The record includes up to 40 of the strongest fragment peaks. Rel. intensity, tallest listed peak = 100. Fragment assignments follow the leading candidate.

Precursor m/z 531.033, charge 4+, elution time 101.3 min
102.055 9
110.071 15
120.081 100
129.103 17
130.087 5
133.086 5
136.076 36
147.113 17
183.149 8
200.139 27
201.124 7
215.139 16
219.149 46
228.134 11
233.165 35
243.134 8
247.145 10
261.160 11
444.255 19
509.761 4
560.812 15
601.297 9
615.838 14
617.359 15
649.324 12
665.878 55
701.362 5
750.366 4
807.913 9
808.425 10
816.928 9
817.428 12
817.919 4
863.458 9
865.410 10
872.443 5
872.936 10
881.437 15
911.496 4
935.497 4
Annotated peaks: 120.081 imm. F; 219.149 a2; 136.076 imm. Y; 233.165 internal-FL-CO; 200.139 y2-H2O; 129.103 y1-H2O; 147.113 y1; 215.139 internal-LE-CO; 110.071 imm. H; 881.437 y15^2+; 817.428 y14^2+ M+1; 261.160 internal-FL; 872.936 y15-NH3^2+; 247.145 b2; 865.410 y7; 816.928 y14^2+; 807.913 y14-H2O^2+; 601.297 y5; 102.055 imm. E; 243.134 internal-LE; 201.124 y2-NH3; 872.443 y15-H2O^2+; 701.362 y12-H2O^2+; 130.087 y1-NH3
Assignment: VFLENVIRDAVTYTEH(ox)AK (uncertain)
Measured neutral mass: 2120.103 Da

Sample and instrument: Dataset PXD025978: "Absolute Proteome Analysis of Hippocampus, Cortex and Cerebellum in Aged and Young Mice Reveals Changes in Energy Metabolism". The sample comes from Mus musculus. Sample details: strain: C57BL/10J; extract: SDS lysate, MED FASP LysC and trypsin digest. For digestion, trypsin was used. For these measurements the instrument was Q Exactive HF and fragmentation was done by HCD.